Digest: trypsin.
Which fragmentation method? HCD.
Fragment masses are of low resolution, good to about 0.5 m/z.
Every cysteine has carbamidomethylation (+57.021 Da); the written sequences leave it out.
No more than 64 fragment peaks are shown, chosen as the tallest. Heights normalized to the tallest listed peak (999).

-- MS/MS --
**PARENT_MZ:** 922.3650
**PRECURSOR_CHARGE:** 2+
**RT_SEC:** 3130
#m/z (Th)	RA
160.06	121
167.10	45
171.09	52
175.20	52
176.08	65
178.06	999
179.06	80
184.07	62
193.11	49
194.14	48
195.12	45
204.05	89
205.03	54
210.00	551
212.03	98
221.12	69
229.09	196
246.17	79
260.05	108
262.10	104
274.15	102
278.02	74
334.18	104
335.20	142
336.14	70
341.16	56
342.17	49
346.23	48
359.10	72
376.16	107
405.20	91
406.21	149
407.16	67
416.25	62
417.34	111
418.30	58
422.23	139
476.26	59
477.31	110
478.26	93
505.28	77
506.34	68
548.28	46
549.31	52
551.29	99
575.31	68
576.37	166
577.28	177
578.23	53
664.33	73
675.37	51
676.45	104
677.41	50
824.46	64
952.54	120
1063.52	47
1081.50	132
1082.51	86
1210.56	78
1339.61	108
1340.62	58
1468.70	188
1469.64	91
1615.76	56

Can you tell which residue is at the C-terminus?
R (arginine).

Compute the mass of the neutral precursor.
1842.715 Da, the result of (m/z minus 1.00728) times 2.

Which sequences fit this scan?
NNFEEEEQCLESCR
Confidence: 0.99
Next best: n/a

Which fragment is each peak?
175.20 y1, 212.03 b2-NH3, 229.09 b2, 335.20 y2, 359.10 b3-NH3, 376.16 b3, 405.20 y3-NH3, 422.23 y3, 477.31 a4, 505.28 b4, 551.29 y4, 664.33 y5, 824.46 y6, 952.54 y7, 1063.52 y8-H2O, 1081.50 y8, 1082.51 y8 13C, 1210.56 y9, 1339.61 y10, 1340.62 y10 13C, 1468.70 y11, 1469.64 y11 13C, 1615.76 y12

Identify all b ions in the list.
b2, b3 and b4.

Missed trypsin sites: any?
No site was missed.

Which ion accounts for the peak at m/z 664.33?
Ion y5 is the peak at m/z 664.33: the last 5 residues (LESCR), charge 1+.

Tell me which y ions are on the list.
y1, y2, y3, y4, y5, y6, y7, y8, y9, y10, y11 and y12.